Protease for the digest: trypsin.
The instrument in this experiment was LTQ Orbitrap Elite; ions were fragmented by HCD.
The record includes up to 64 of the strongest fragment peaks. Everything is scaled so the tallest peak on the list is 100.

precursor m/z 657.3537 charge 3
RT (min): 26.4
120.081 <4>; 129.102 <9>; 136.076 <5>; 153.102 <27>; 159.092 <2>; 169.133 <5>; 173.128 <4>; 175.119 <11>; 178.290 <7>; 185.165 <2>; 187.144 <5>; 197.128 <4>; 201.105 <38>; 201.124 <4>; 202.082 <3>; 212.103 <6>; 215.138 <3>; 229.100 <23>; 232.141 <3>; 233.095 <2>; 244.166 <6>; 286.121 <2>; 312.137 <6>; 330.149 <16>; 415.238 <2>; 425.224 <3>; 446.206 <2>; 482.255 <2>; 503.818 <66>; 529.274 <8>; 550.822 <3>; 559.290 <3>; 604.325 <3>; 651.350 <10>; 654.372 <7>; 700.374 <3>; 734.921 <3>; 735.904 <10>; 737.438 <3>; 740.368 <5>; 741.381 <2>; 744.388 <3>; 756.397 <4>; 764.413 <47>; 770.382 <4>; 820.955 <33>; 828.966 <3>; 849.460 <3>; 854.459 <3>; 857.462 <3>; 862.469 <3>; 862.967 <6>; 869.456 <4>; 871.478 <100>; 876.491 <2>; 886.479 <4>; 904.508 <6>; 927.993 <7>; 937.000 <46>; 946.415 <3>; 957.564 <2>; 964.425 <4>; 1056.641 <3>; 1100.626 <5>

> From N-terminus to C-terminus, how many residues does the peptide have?
Length: 17 residues.

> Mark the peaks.
136.076: immonium Y, 159.092: immonium W, 175.119: y1, 187.144: internal TL-CO, 197.128: internal TL-H2O, 201.105: a2, 215.138: internal TL, 229.100: b2, 233.095: internal MT, 312.137: b3-H2O, 330.149: b3, 425.224: b4-H2O, 503.818: y9 2+, 651.350: precursor-H2O 3+, 654.372: y11 2+, 735.904: y12 2+, 737.438: y7, 764.413: y13 2+, 820.955: y14 2+, 862.469: y15-H2O 2+, 862.967: y15-NH3 2+, 871.478: y15 2+, 927.993: y16-H2O 2+, 937.000: y16 2+, 946.415: b8-H2O, 964.425: b8

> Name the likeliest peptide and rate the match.
PMTLGYWDIRGLAHAIR (0.99)